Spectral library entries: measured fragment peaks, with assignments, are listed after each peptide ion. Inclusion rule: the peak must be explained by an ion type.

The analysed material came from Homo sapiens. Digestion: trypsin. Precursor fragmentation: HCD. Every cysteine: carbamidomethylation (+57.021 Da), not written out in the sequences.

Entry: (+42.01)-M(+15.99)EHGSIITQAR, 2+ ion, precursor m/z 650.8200
	(110.07, 21) immonium H
	(175.12, 11) y(1)
	(190.05, 15) b(1)
	(195.09, 5) internal HG
	(239.11, 6) internal EH-CO
	(249.10, 4) internal EH-H2O
	(267.11, 7) internal EH
	(374.21, 4) y(3)
	(392.16, 15) b(3)-CH4SO
	(428.16, 10) a(3)
	(449.18, 8) b(4)-CH4SO
	(456.15, 13) b(3)
	(475.26, 17) y(4)
	(482.77, 7) y(9)-H2O²⁺
	(491.77, 44) y(9)²⁺
	(513.18, 7) b(4)
	(536.21, 4) b(5)-CH4SO
	(547.29, 10) y(10)-H2O²⁺
	(547.79, 4) y(10)-NH3²⁺
	(556.29, 7) y(10)²⁺
	(588.35, 23) y(5)
	(600.21, 5) b(5)
	(618.82, 100) precursor-CH4SO²⁺
	(641.81, 14) precursor-H2O²⁺
	(701.43, 16) y(6)
	(713.29, 5) b(6)
	(788.46, 25) y(7)
	(826.38, 6) b(7)
	(845.48, 100) y(8)
	(982.54, 19) y(9)
	(1111.58, 9) y(10)
Confidence: 99%